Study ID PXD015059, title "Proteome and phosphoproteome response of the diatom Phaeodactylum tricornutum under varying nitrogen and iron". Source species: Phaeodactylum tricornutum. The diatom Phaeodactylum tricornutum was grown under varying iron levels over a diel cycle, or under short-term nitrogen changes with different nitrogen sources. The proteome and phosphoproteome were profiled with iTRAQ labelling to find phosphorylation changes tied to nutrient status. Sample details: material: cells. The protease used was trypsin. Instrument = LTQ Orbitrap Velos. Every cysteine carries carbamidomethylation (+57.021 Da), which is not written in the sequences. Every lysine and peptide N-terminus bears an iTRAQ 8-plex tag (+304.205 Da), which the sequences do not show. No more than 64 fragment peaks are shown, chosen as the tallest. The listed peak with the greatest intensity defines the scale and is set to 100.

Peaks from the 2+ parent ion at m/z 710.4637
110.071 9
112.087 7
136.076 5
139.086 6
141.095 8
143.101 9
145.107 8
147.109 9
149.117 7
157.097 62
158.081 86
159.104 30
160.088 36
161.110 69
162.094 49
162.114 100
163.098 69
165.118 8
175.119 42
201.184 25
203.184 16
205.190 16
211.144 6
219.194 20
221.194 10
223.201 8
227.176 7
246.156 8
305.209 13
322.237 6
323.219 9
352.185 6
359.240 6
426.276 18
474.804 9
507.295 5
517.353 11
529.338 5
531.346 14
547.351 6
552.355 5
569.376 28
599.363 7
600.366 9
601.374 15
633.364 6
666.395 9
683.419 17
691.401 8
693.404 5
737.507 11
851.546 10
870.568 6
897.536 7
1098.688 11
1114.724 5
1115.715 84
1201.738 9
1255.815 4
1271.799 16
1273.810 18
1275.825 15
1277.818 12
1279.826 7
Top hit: KNPLLAR - 85%; KNPLALR - 5%
Different peptides fit this precursor.
Mods: only the fixed ones
Protein's organism: Phaeodactylum tricornutum
Stretches of unproven order: P3-L4
Interpreted peaks for the first candidate: 112.087 immonium R-NH3, 175.119 y1, 246.156 y2, 359.240 y3, 531.346 b4++, 552.355 y5-NH3, 569.376 y5, 666.395 y6-NH3, 683.419 y6, 737.507 b1, 851.546 b2